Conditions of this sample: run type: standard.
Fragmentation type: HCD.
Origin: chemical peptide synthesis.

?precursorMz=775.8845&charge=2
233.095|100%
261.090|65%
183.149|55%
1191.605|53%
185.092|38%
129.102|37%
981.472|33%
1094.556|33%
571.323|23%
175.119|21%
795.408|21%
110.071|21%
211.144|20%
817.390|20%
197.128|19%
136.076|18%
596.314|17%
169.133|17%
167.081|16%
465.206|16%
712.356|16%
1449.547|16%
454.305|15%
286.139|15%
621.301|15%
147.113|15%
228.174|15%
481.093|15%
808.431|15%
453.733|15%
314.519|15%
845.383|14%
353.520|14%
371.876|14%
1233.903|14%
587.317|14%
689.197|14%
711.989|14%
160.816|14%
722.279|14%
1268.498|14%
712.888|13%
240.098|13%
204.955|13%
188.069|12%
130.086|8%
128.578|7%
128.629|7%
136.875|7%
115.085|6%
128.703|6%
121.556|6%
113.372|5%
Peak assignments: y1 +K = 147.113 | y5 = 571.323 | y7 +SH = 795.408 | y9 +GE = 981.472 | y10 +L = 1094.556 | y11 +P = 1191.605 | y11++ = 596.314 | b2 +EM = 261.090 | y1-H2O = 129.102 | y1-NH3 = 130.086 | a2 = 233.095 | internal PLGESH = 621.301 | imm. H = 110.071
Putative peptide: EMVPLGESHSHSLK (high)
Calculated monoisotopic mass: 1549.7559 Da
Mass error: -0.9 ppm
Matched intensity: 42%
Neutral mass: 1549.754 Da
Residues whose order the peaks leave open: E1-M2, G6-E7, S8-H9, S10-L13